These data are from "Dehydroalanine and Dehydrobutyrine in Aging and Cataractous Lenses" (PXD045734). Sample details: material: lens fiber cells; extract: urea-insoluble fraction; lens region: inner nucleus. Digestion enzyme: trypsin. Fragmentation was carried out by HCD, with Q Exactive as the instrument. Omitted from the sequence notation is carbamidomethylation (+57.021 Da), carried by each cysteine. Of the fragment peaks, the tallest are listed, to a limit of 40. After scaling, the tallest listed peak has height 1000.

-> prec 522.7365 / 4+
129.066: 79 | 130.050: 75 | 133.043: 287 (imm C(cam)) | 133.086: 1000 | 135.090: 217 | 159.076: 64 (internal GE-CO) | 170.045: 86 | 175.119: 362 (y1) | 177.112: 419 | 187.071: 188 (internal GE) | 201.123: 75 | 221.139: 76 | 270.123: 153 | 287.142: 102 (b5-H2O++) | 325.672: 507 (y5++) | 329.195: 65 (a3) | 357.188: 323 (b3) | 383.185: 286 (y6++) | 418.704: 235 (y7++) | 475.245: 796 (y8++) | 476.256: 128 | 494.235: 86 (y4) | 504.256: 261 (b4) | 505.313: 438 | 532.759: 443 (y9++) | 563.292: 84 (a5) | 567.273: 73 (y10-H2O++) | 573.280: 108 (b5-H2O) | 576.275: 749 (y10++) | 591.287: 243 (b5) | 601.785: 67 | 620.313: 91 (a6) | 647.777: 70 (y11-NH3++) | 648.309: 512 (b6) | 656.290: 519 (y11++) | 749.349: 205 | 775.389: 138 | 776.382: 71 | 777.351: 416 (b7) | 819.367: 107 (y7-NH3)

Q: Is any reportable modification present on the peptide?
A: The answer is yes: deamidation on N10.

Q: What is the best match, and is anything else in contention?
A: RAEFSGECSN[Deamidated]LADRGFDR
Estimated confidence: confident, 99%

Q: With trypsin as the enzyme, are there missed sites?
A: The sequence shows 2: after R1 and R14.

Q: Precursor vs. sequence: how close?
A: Theoretical m/z = 522.7354, thus error = +2.0 ppm.